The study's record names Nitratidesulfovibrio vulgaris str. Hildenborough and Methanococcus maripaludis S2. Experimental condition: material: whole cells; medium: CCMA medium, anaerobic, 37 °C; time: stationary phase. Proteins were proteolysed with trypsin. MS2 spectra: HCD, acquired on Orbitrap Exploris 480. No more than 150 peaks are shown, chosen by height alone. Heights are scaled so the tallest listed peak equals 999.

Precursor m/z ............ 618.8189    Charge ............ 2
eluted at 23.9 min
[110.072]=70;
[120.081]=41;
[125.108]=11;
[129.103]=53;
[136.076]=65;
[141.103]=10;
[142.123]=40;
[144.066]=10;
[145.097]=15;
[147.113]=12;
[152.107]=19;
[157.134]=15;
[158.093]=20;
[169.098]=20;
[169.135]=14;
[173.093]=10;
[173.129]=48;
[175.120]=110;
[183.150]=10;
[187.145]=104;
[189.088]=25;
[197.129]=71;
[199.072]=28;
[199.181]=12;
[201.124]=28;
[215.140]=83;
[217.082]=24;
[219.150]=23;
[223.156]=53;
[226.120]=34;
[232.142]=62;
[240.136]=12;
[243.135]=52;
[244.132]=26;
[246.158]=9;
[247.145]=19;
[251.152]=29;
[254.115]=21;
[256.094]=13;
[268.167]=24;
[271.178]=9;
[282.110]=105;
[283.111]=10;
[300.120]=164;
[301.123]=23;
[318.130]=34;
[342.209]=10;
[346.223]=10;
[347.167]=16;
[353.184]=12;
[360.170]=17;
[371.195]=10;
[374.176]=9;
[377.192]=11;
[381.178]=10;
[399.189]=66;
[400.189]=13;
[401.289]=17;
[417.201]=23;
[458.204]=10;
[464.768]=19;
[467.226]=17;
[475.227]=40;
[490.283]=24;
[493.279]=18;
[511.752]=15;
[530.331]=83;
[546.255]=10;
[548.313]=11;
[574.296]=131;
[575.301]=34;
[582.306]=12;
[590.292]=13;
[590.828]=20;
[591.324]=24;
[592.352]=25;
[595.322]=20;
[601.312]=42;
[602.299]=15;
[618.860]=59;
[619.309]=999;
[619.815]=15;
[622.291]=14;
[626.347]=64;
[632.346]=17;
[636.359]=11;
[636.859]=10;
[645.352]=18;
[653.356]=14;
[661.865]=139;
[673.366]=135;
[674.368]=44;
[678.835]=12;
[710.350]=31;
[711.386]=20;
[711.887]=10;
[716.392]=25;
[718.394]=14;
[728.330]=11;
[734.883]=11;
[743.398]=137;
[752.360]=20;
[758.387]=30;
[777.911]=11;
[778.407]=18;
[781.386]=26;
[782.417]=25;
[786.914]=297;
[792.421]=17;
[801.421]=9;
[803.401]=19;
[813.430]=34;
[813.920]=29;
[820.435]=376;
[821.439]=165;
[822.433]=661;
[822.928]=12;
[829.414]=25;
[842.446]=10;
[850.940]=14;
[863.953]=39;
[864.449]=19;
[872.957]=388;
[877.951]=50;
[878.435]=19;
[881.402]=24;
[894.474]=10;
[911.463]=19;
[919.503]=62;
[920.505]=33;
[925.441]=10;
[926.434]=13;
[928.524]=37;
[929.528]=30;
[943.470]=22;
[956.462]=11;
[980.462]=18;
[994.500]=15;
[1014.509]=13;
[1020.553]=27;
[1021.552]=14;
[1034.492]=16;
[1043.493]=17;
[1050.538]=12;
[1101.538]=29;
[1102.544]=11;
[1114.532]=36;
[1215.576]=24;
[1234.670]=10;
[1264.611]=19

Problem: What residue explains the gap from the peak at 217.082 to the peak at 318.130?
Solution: They sit 101.048 apart, and that matches threonine (T) (residue mass 101.048).

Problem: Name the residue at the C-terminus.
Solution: It is arginine (R).

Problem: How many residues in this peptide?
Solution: 11 residues in total.

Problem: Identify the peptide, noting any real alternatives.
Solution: DTTVFVVQDGR
Match confidence: 99%

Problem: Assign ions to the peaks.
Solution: 120.081 is F immonium, 158.093 is y1-NH3+, 175.120 is y1+, 189.088 is a2+, 199.072 is b2-H2O+, 217.082 is b2+, 232.142 is y2+, 300.120 is b3-H2O+, 301.123 is b3-H2O+ isotope, 318.130 is b3+, 347.167 is y3+, 399.189 is b4-H2O+, 400.189 is b4-H2O+ isotope, 417.201 is b4+, 458.204 is y4-NH3+, 475.227 is y4+, 546.255 is b5-H2O+, 574.296 is y5+, 575.301 is y5+ isotope, 673.366 is y6+, 674.368 is y6+ isotope, 803.401 is y7-NH3+, 820.435 is y7+, 821.439 is y7+ isotope, 919.503 is y8+, 920.505 is y8+ isotope, 1020.553 is y9+, 1021.552 is y9+ isotope
Likely also present: HIIEVYSANAYKYER (3+), giving 251.152 is b2+, 467.226 is y3+, 493.279 is b4+, 592.352 is b5+, 595.322 is y4+, 758.387 is y5+, 842.446 is b7+, 943.470 is y7+, 1014.509 is y8+, 1101.538 is y9+